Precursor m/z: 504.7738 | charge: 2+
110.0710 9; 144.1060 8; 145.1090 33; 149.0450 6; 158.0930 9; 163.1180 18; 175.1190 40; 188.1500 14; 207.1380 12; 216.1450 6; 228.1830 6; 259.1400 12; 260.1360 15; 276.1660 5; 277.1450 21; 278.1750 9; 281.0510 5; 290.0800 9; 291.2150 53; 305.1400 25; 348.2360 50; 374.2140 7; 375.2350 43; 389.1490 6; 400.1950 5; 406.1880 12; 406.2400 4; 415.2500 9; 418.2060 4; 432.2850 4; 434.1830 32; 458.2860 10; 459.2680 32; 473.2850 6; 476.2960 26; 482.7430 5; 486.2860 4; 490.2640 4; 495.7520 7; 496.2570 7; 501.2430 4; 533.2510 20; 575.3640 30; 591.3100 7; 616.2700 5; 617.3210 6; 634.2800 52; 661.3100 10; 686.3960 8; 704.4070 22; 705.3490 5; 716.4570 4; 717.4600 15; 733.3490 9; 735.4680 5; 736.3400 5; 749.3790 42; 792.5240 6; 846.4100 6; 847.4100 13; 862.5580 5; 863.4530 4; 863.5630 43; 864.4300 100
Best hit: (+144.10)-C(+57.02)EGIGGK(+144.10)
Assignment confidence: highly likely
PTMs: an iTRAQ 4-plex tag on the N-terminus, carbamidomethylation on C1 and an iTRAQ 4-plex tag on K7 | Molecular formula: C36[13C]6H73N11[15N]2O13S | Intensity explained: 30% | Bond coverage: 4 of 6 | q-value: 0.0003 | Protein: DnaJ homolog subfamily A member 4 (Dnaja4, Q9JMC3) | Observed mass: 1007.533 Da
Annotated peaks:
- whole tag, 145.1090
- a1, 277.1450
- y1, 291.2150
- b1, 305.1400
- y2, 348.2360
- a2, 406.1880
- b2, 434.1830
- p-NH3^2+, 496.2570
- y5, 575.3640
- b5, 661.3100
- y6-H2O, 686.3960
- y6, 704.4070

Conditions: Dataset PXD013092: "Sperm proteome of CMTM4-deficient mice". The analysed material came from Mus musculus. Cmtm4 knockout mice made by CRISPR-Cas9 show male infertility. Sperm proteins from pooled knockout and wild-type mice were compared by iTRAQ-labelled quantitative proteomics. Recorded for this sample: material: sperm; itraq mix: Cmtm4 knockout and wild type. The sample was digested using trypsin. Recorded on Q Exactive.